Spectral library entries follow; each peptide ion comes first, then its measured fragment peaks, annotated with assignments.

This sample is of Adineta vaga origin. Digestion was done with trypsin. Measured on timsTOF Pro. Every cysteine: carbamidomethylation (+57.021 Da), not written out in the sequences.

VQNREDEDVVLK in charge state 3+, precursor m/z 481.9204
> picco 212.103 int. 3.2
> picco 220.070 int. 3.6
> picco 246.181 int. 6.7
> picco 359.270 int. 7.5 y3
> picco 368.105 int. 3.0
> picco 372.156 int. 3.1
> picco 378.153 int. 3.4
> picco 387.609 int. 3.2
> picco 416.186 int. 3.6
> picco 430.188 int. 4.4
> picco 435.668 int. 10.2
> picco 442.893 int. 3.2
> picco 444.181 int. 10.5
> picco 458.334 int. 12.2 y4
> picco 476.245 int. 3.7 precursor-NH3^3+
> picco 479.715 int. 5.9
> picco 493.716 int. 10.2 b8^2+
> picco 515.217 int. 3.3
> picco 522.781 int. 3.2
> picco 529.255 int. 5.7
> picco 529.746 int. 6.3
> picco 539.259 int. 3.2
> picco 557.798 int. 3.4
> picco 562.252 int. 3.8
> picco 567.707 int. 3.4
> picco 573.360 int. 8.8 y5
> picco 599.808 int. 4.8 y10-H2O^2+
> picco 608.814 int. 57.3 y10^2+
> picco 609.298 int. 3.2
> picco 626.250 int. 8.3
> picco 626.282 int. 2.9
> picco 635.298 int. 3.5
> picco 637.408 int. 4.3
> picco 643.259 int. 3.2
> picco 643.278 int. 6.9
> picco 664.329 int. 46.5 y11-NH3^2+
> picco 664.350 int. 3.9
> picco 672.842 int. 100.0 y11^2+
> picco 674.360 int. 4.4
> picco 742.340 int. 6.0 b6
> picco 754.307 int. 3.4
> picco 759.292 int. 16.2
> picco 760.289 int. 16.4
> picco 817.423 int. 8.5 y7
> picco 824.210 int. 4.2
> picco 858.360 int. 22.4
> picco 870.325 int. 8.6
> picco 871.317 int. 11.9
> picco 887.344 int. 34.0
> picco 943.450 int. 4.4
> picco 946.477 int. 3.9 y8
> picco 970.393 int. 5.6
> picco 971.441 int. 17.2
> picco 973.449 int. 4.6
> picco 986.425 int. 29.5 b8
> picco 987.415 int. 28.7
> picco 1070.502 int. 3.3
> picco 1071.520 int. 4.4
> picco 1082.482 int. 9.4
> picco 1086.492 int. 3.7
> picco 1099.506 int. 17.6
> picco 1101.488 int. 3.5
> picco 1170.574 int. 7.6
> picco 1181.540 int. 4.8
Reliability: secure, 99%

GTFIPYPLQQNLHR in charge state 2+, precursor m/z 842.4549
> picco 200.143 int. 3.6
> picco 233.166 int. 4.1
> picco 261.122 int. 4.4 int(PY)
> picco 288.135 int. 35.5 b3-H2O
> picco 306.145 int. 17.2 b3
> picco 341.219 int. 4.6
> picco 341.239 int. 5.2
> picco 343.163 int. 4.5
> picco 374.209 int. 5.3 int(IPY)
> picco 391.236 int. 8.9 a4
> picco 402.160 int. 3.6
> picco 419.229 int. 12.0 b4
> picco 456.248 int. 14.1
> picco 486.183 int. 3.5
> picco 488.288 int. 5.9 a5
> picco 503.284 int. 30.4 y8^2+
> picco 504.220 int. 3.5
> picco 506.250 int. 4.2
> picco 516.281 int. 5.4 b5
> picco 527.318 int. 6.5
> picco 539.306 int. 4.6 y4
> picco 555.318 int. 7.2
> picco 555.363 int. 8.2
> picco 562.300 int. 3.9
> picco 584.817 int. 9.2 y9^2+
> picco 599.787 int. 5.2
> picco 623.313 int. 3.5
> picco 626.354 int. 7.2
> picco 626.397 int. 8.0
> picco 627.403 int. 8.0
> picco 633.343 int. 97.0 y10^2+
> picco 634.856 int. 6.2
> picco 651.357 int. 4.4
> picco 664.308 int. 7.6
> picco 667.364 int. 7.3 y5
> picco 679.351 int. 7.8 b6
> picco 689.885 int. 19.1 y11^2+
> picco 690.386 int. 21.2 y11^2+ isotope
> picco 691.364 int. 3.5
> picco 697.437 int. 14.1
> picco 720.359 int. 3.7
> picco 740.395 int. 3.6
> picco 744.346 int. 3.5
> picco 763.916 int. 8.5
> picco 777.066 int. 3.9
> picco 795.421 int. 12.3 y6
> picco 798.488 int. 16.9
> picco 800.483 int. 4.3
> picco 833.935 int. 5.7 precursor-NH3^2+
> picco 844.114 int. 4.1
> picco 844.433 int. 5.3
> picco 844.931 int. 6.3
> picco 845.474 int. 8.3
> picco 854.439 int. 5.5
> picco 899.543 int. 6.2
> picco 956.551 int. 16.3
> picco 1005.562 int. 54.9 y8
> picco 1061.556 int. 5.0
> picco 1071.570 int. 8.0
> picco 1128.600 int. 12.8
> picco 1164.597 int. 7.1
> picco 1165.093 int. 12.2
> picco 1168.621 int. 9.6 y9
> picco 1265.676 int. 100.0 y10
Reliability: secure, 99%